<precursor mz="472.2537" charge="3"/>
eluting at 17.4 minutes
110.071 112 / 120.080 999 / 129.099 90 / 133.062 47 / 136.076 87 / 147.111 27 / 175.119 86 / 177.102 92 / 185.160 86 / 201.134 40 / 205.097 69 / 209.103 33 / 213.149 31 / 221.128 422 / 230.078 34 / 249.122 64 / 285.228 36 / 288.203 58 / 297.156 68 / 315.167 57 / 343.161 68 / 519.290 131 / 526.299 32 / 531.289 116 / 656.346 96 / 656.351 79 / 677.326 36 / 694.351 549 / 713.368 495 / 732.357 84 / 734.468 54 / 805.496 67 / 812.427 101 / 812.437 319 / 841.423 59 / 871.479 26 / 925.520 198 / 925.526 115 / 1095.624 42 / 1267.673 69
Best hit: FGDGIIVGHGSTVR (confidence 99%)
Molecular formula: C62H99N19O19; Explained intensity: 53%; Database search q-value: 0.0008
Peak assignments:
120.080 → imm(F)
713.368 → y7
812.437 → y8
925.520 → y9
519.290 → y5
110.071 → imm(H)
656.346 → y6
177.102 → a2
175.119 → y1
205.097 → b2
1267.673 → y13
343.161 → int. GDGI
1095.624 → y11
230.078 → int. GDG

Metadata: The sample was digested using trypsin.